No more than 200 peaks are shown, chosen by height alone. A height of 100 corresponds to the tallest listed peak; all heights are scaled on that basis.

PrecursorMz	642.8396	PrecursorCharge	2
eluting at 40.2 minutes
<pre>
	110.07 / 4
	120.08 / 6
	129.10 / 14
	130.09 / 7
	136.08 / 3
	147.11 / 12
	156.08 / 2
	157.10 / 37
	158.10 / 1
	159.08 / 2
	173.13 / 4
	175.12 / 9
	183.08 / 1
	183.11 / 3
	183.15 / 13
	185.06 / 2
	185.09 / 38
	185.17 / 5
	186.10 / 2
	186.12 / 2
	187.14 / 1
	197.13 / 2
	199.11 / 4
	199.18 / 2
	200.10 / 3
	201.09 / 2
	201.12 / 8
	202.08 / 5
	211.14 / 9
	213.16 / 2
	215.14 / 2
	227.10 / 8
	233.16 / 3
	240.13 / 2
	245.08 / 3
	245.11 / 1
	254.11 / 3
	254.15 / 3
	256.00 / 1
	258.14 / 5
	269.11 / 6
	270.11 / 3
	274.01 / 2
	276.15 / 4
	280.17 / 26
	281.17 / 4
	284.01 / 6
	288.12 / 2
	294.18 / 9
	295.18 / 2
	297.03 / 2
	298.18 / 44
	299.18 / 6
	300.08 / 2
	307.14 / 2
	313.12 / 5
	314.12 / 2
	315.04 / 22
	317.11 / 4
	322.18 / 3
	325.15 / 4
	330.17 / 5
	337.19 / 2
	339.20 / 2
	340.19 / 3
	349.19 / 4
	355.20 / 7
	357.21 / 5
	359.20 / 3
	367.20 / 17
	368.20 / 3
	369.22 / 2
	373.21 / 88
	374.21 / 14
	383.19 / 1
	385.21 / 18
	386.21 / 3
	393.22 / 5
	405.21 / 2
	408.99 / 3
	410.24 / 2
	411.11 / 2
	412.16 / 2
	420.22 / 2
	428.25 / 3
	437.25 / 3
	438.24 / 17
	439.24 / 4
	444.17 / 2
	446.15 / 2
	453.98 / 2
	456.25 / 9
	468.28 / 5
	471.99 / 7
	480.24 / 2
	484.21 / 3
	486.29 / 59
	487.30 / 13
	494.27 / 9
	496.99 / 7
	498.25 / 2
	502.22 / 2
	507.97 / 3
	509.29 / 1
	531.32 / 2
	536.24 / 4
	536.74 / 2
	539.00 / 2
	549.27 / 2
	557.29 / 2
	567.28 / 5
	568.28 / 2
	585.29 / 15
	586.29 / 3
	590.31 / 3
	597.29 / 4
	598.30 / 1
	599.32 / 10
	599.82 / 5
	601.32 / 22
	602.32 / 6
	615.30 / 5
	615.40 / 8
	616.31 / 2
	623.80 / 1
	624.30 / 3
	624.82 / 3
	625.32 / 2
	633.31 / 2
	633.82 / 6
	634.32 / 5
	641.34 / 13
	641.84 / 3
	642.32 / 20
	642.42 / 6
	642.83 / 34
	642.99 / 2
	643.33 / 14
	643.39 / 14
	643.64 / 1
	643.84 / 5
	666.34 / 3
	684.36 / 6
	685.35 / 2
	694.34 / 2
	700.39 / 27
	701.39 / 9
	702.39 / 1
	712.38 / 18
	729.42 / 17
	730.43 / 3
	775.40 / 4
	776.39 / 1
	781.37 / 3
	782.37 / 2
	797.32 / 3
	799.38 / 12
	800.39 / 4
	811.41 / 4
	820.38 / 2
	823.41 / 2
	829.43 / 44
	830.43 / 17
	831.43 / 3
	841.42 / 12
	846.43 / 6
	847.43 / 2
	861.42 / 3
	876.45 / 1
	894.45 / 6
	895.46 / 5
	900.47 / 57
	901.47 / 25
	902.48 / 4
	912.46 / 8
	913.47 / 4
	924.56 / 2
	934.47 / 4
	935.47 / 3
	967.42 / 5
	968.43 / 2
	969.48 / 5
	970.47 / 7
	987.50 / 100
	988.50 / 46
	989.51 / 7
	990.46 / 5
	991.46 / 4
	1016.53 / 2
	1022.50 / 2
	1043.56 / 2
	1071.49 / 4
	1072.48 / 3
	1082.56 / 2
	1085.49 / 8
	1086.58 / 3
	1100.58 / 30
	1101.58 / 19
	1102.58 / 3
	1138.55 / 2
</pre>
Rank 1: SPLSAEVDLPEK (99%)
Modified residues: none; Chemical formula: C56H93N13O21; Calculated monoisotopic mass: 1283.6609 Da; Explained intensity: 68%; Taxon: Homo sapiens; Neutral mass: 1283.665 Da
Marked peaks: 147.11 (y1), 276.15 (y2), 373.21 (y3), 486.29 (y4), 601.32 (y5), 700.39 (y6), 829.43 (y7), 900.47 (y8), 987.50 (y9), 1100.58 (y10), 599.32 (y11^2), 185.09 (b2), 298.18 (b3), 385.21 (b4), 456.25 (b5), 585.29 (b6), 684.36 (b7), 799.38 (b8), 912.46 (b9), 129.10 (y1-18), 130.09 (y1-17), 258.14 (y2-18), 355.20 (y3-18), 468.28 (y4-18), 811.41 (y7-18), 969.48 (y9-18), 970.47 (y9-17), 590.31 (y11-18^2), 280.17 (b3-18), 367.20 (b4-18), 438.24 (b5-18), 567.28 (b6-18), 666.34 (b7-18), 781.37 (b8-18), 894.45 (b9-18), 157.10 (a2), 357.21 (a4), 428.25 (a5), 557.29 (a6), 159.08 (internal SA), 173.13 (internal LS-28), 183.08 (internal AE-18), 183.11 (internal LS-18), 183.15 (internal PL-28), 199.11 (internal PE-28), 201.09 (internal AE), 201.12 (internal LS), 211.14 (internal PL), 227.10 (internal PE), 270.11 (internal SAE-18), 288.12 (internal SAE), 340.19 (internal LPE), 369.22 (internal PLSA), 498.25 (internal PLSAE), 158.10 (a2 M+1), 186.10 (b2 M+1), 281.17 (b3-18 M+1), 299.18 (b3 M+1), 368.20 (b4-18 M+1), 374.21 (y3 M+1), 386.21 (b4 M+1), 439.24 (b5-18 M+1), 487.30 (y4 M+1), 568.28 (b6-18 M+1), 586.29 (b6 M+1), 599.82 (y11^2 M+1), 602.32 (y5 M+1), 685.35 (b7 M+1), 701.39 (y6 M+1), 702.39 (y6 M+2), 782.37 (b8-18 M+1), 800.39 (b8 M+1), 830.43 (y7 M+1), 831.43 (y7 M+2), 895.46 (b9-18 M+1), 901.47 (y8 M+1), 902.48 (y8 M+2), 913.47 (b9 M+1), 988.50 (y9 M+1), 989.51 (y9 M+2), 1101.58 (y10 M+1), 1102.58 (y10 M+2)

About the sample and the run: Taxon: Homo sapiens. Frag. method: HCD.